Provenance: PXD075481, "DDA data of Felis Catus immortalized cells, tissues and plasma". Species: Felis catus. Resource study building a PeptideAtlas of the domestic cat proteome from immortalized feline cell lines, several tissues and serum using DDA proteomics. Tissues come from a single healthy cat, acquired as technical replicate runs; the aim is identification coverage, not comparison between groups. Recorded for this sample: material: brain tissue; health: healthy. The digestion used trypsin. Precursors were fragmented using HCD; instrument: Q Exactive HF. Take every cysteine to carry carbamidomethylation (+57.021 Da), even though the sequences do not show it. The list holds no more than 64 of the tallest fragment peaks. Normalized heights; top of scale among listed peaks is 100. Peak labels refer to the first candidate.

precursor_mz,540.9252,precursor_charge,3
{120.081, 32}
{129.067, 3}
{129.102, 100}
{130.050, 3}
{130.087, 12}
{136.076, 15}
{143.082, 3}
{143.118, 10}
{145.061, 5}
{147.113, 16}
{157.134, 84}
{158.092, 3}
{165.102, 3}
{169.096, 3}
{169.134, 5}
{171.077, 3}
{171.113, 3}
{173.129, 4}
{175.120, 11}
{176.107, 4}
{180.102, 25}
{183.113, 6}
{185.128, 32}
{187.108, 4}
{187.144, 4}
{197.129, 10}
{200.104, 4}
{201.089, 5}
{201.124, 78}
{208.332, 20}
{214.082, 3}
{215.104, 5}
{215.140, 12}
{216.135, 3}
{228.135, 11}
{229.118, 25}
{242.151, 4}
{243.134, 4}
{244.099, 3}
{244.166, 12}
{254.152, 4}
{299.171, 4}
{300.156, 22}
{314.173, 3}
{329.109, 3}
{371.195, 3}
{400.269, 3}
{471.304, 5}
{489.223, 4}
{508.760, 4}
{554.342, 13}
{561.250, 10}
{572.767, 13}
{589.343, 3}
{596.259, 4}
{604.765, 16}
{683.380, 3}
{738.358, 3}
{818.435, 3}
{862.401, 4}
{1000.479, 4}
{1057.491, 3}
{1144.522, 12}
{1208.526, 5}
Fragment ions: 129.10 [y1-H2O]; 130.09 [y1-NH3]; 147.11 [y1]; 157.13 [a2]; 185.13 [b2]; 244.17 [y2]; 300.16 [b3]; 400.27 [y3]; 471.30 [y4]; 489.22 [y8^2]; 554.34 [y5-CH4SO]; 561.25 [y10^2]; 572.77 [y11-CH4SO^2]; 604.77 [y11^2]; 683.38 [y6-CH4SO]; 1057.49 [y10-CH4SO]; 1144.52 [y11-CH4SO]; 1208.53 [y11]
Sequence: ALDISGSDDEM[Oxidation]ARPK
Match probability: 99%
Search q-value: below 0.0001